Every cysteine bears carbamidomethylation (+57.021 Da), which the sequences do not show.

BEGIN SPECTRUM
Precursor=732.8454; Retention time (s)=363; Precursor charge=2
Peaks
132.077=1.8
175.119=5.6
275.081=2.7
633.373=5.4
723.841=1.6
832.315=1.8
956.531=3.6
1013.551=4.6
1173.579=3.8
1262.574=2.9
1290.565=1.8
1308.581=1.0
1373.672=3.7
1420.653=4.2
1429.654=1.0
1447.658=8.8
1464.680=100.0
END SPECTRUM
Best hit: NCCGPSRPFTLR
P(correct): 90%
Also possible: none
Error: +0.0 ppm
Observed mass: 1463.676 Da
Fragment matches:
y1 175.119
y5 633.373
b2 275.081
b7 832.315
b11 1290.565
y8-17 956.531
y9-17 1013.551
y10-17 1173.579
a11 1262.574
precursor-18(2+) 723.841
precursor 1464.680

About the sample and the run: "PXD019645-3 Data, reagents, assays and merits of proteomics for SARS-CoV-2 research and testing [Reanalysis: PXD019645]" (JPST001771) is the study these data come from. Cell lysates digested, peptides fractionated into many fractions (possibly stable isotope labelled), analysed by LC-MS/MS on an Orbitrap Fusion Lumos; reanalysed with MaxQuant. Sample conditions: material: cells. Proteolysis: trypsin. Spectra from Orbitrap Fusion Lumos.